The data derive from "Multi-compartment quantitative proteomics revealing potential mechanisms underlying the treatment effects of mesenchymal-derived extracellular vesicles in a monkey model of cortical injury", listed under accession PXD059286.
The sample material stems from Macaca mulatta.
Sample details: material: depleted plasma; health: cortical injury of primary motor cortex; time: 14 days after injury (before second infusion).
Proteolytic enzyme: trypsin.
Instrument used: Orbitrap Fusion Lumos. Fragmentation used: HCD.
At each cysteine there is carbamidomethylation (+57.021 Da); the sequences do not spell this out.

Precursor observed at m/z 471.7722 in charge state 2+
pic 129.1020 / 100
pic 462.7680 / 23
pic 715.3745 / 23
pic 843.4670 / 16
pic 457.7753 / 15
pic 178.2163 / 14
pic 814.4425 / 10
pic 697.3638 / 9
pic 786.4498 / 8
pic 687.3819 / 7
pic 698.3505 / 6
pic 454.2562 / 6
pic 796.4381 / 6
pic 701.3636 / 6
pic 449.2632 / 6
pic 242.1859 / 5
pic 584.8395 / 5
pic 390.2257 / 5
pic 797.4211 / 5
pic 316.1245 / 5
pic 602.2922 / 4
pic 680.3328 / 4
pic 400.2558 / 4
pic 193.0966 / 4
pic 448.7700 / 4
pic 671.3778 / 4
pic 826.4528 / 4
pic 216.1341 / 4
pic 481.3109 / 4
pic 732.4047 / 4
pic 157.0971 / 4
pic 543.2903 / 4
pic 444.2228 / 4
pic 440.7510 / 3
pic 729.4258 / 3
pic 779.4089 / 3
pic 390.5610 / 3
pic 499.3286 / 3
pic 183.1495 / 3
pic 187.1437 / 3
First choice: no peptide assigned
Precursor neutral mass: 941.530 Da